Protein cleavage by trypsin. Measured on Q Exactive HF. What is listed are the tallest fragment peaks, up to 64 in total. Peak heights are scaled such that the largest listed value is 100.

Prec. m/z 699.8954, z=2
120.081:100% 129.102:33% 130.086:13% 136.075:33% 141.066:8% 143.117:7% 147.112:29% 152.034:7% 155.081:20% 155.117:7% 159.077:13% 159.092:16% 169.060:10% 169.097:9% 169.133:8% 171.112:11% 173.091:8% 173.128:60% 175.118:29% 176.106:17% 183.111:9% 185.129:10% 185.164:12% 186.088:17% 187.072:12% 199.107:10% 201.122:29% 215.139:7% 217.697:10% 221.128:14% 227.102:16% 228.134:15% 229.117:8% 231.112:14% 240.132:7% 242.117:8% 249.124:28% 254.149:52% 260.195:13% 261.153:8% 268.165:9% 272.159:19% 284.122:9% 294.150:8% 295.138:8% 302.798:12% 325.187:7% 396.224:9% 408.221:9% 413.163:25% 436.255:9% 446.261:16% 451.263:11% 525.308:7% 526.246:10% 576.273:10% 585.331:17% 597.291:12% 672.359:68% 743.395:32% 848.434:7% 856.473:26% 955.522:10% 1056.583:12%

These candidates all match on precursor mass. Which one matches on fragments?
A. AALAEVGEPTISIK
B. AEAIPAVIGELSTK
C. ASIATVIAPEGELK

(C)

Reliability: 99%
Fragment assignments: 129.102 is y1-H2O | 130.086 is y1-NH3 | 141.066 is b2-H2O | 147.112 is y1 | 159.077 is b2 | 254.149 is b3-H2O | 260.195 is y2 | 272.159 is b3 | 284.122 is internal PEG | 325.187 is b4-H2O | 413.163 is internal PEGE | 446.261 is y4 | 525.308 is b6-H2O | 526.246 is internal PEGEL | 672.359 is y6 | 743.395 is y7 | 856.473 is y8 | 1056.583 is y10